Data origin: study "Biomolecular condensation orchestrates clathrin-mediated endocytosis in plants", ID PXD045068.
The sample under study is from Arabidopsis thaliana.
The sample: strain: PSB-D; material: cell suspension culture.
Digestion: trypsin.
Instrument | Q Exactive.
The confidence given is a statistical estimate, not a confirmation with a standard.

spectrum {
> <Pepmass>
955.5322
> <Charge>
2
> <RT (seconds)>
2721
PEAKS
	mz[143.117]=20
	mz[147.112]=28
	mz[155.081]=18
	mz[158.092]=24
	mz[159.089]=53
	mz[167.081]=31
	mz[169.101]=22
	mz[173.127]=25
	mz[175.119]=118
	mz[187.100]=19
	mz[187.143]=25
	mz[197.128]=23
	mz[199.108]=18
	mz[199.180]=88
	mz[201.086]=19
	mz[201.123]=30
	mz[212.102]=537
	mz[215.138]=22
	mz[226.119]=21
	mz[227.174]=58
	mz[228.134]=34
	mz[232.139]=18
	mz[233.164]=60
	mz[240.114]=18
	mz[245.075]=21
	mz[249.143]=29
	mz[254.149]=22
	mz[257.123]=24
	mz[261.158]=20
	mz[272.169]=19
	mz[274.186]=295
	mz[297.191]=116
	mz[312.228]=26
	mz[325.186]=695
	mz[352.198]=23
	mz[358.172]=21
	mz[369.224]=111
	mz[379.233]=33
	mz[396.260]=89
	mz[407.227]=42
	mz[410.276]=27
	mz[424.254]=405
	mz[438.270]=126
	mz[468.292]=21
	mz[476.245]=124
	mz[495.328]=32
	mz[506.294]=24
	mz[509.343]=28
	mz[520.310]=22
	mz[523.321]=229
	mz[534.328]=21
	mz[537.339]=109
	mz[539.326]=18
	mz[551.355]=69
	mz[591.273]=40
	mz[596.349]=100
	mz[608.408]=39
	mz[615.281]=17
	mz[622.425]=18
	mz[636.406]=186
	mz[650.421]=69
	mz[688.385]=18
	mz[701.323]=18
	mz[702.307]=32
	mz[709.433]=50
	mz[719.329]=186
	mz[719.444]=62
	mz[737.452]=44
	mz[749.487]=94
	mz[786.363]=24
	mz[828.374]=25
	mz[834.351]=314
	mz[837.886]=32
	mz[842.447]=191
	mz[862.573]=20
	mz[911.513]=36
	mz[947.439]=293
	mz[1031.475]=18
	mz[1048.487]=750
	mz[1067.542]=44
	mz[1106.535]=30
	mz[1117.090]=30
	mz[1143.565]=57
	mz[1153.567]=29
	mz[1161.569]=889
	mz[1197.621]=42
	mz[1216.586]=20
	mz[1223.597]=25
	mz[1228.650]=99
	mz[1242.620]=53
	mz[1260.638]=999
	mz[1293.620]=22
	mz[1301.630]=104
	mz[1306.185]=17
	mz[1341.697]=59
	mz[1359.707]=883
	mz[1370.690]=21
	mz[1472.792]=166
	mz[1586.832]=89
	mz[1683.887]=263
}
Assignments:
- y1, 175.119
- y2, 274.186
- y4, 476.245
- y5, 591.273
- y6, 719.329
- y7, 834.351
- y8, 947.439
- y9, 1048.487
- y10, 1161.569
- y11, 1260.638
- y12, 1359.707
- y13, 1472.792
- y14, 1586.832
- y15, 1683.887
- y15^2, 842.447
- b2, 227.174
- b4, 438.270
- b5, 551.355
- b6, 650.421
- b7, 749.487
- b8, 862.573
- y1-17, 158.092
- y6-18, 701.323
- y6-17, 702.307
- y10-18, 1143.565
- y11-18, 1242.620
- y12-18, 1341.697
- b5-17, 534.328
- a2, 199.180
- a4, 410.276
- a6, 622.425
- LT-28 internal, 187.143
- LT-18 internal, 197.128
- PN internal, 212.102
- LT internal, 215.138
- NI internal, 228.134
- IVV internal, 312.228
- LPN internal, 325.186
- PNIV internal, 424.254
- PNIVV internal, 523.321
- PNIVVL internal, 636.406
Best candidate: ILPNIVVLTIDQDSDVR
Match confidence: firm, 99%
Mods: none | Monoisotopic mass: 1909.0520 Da | Matched intensity: 80%
Probable second peptide in the scan: FIPSNTFAHYDQVLDTTAMLGAVPPR, 3+, precursor 954.48. Ions: b2 261.158, y2 272.169, y3 369.224, y4 468.292, y5 539.326, y6 596.349, y7 709.433, y9 911.513